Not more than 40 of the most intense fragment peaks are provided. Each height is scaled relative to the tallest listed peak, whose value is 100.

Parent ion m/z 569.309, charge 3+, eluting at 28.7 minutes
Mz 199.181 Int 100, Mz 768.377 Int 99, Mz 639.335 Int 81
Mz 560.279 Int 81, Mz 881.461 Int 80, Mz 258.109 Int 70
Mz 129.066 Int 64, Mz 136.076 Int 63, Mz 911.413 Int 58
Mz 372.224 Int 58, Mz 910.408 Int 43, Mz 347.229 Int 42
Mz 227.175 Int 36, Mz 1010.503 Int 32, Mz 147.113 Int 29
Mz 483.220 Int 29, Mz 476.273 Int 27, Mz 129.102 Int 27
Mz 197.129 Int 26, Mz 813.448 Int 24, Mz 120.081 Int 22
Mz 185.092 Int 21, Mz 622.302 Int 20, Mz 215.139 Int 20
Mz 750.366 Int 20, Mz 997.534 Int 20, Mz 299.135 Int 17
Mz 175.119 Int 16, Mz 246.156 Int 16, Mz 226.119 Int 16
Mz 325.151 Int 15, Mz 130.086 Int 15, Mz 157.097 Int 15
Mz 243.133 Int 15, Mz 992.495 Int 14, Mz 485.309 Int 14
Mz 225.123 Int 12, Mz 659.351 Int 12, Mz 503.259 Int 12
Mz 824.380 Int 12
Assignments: 147.113 y1 +K; 372.224 y3 +PQ; 485.309 y4 +L; 813.448 y7 +AQE; 997.534 y9 +PS; 227.175 b2 +LL; 129.102 y1-18; 130.086 y1-17; 639.335 y12-18^2+; 199.181 a2; 299.135 int. PSN; 483.220 int. PSPSN
First choice: LLPSPSNPSAQELPQK, probability 0.90
Modifications: none
Matched intensity: 32%
Backbone bonds with an ion: 6 of 15
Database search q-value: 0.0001
Protein match: Adipocyte enhancer-binding protein 1 (Aebp1, Q640N1)
Species: Mus musculus
Precursor neutral mass: 1704.905 Da
Order not fixed by the main ion series: P3-N7, P8-S9, A10-E12, P14-Q15
Another precursor seems to contribute: GAELEYESLK [z=2] - 129.066 b2; 258.109 b3; 347.229 y3; 476.273 y4; 768.377 y6; 881.461 y7; 1010.503 y8

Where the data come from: Sample from Mus musculus. Proximity labelling study identifying proteins near mitofusin 2: biotinylated proteins from mouse B16F10 melanoma cells stably expressing TurboID-MFN2 were enriched on streptavidin beads and analysed by proteomics. Sample details: strain: B16F10; material: cells; genotype: stable expression of TurboID-MFN2; extract: streptavidin pull-down of biotinylated proteins. The proteins underwent trypsin digestion. Instrument: Q Exactive (fragmentation by HCD).